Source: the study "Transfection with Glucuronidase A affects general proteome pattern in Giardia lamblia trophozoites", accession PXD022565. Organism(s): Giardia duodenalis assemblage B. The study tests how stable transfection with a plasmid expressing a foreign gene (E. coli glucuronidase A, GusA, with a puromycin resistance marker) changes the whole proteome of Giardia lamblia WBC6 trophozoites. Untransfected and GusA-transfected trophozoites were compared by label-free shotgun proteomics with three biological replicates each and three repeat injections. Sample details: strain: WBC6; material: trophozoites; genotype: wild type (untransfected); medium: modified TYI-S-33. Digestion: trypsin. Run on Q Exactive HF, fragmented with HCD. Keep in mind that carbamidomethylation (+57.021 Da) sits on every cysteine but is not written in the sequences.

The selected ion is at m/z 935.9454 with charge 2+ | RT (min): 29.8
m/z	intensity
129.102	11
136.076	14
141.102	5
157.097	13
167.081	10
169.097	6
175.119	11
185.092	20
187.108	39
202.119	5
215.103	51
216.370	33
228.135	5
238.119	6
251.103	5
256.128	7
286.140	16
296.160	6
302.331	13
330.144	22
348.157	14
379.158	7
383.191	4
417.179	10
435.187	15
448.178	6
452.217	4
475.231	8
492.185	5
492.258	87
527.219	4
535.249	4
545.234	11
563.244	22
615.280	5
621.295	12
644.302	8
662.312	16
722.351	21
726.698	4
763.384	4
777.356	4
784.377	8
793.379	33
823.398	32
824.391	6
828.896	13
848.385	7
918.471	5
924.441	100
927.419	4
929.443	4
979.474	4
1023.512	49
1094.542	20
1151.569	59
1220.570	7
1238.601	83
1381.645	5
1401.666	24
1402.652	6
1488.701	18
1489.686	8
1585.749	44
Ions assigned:
175.12	y1 +R
492.26	y4 +PGY
621.30	y5 +E
722.35	y6 +T
823.40	y7 +T
924.44	y8 +T
1023.51	y9 +V
1094.54	y10 +A
1151.57	y11 +G
1238.60	y12 +S
1401.67	y13 +Y
1488.70	y14 +S
1585.75	y15 +P
793.38	y15 2+
828.90	y16 2+ +A
215.10	b2 +DV
286.14	b3 +A
383.19	b4 +P
848.39	b9
475.23	y4-NH3
784.38	y15-H2O 2+
452.22	b5-H2O
615.28	b6-H2O
929.44	b10-H2O
187.11	a2
141.10	internal-AP-CO
157.10	internal-PS-CO
167.08	internal-PS-H2O
169.10	internal-AP
185.09	internal-PS
228.14	internal-GAV
238.12	internal-APS-H2O
251.10	internal-SY
256.13	internal-APS
330.14	internal-PSY-H2O
348.16	internal-PSY
435.19	internal-PSYS
563.24	internal-PSYSGA
136.08	imm(Y)
Best candidate: DVAPSYSGAVTTTEPGYR - high, 99%
Molecular formula: C81H123N21O30
Calculated monoisotopic mass: 1869.8745 Da
Precursor mass error: +0.9 ppm
Explained intensity: 82%
Cleavages seen: 14 of 17
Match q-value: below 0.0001
Order taken from the database: D1-V2, P15-Y17